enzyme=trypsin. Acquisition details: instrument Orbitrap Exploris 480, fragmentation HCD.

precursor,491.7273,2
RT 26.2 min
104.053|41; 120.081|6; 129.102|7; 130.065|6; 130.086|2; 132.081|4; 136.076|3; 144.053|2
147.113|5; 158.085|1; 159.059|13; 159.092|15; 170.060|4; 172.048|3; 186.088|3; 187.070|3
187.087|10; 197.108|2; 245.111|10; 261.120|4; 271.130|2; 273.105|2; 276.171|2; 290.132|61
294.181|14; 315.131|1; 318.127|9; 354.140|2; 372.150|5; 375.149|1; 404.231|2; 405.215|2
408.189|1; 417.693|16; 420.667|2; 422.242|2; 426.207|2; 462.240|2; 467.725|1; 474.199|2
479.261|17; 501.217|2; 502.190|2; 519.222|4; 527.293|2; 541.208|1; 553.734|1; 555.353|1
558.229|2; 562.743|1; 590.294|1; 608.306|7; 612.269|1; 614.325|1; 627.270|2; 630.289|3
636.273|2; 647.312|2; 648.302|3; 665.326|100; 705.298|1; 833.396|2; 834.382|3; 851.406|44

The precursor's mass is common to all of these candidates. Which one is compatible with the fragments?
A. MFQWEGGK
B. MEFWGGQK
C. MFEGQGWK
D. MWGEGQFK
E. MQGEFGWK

D, sequence MWGEGQFK.

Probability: 0.99
Marked peaks:
- 147.113: y1
- 294.181: y2
- 422.242: y3
- 479.261: y4
- 608.306: y5
- 665.326: y6
- 851.406: y7
- 426.207: y7(2+)
- 318.127: b2
- 375.149: b3
- 129.102: y1-H2O
- 130.086: y1-NH3
- 276.171: y2-H2O
- 404.231: y3-H2O
- 405.215: y3-NH3
- 590.294: y5-H2O
- 647.312: y6-H2O
- 648.302: y6-NH3
- 833.396: y7-H2O
- 834.382: y7-NH3
- 417.693: y7-NH3(2+)
- 290.132: a2
- 186.088: internal GQ
- 187.070: internal GE
- 315.131: internal EGQ
- 372.150: internal GEGQ
- 104.053: imm(M)
- 120.081: imm(F)
- 159.092: imm(W)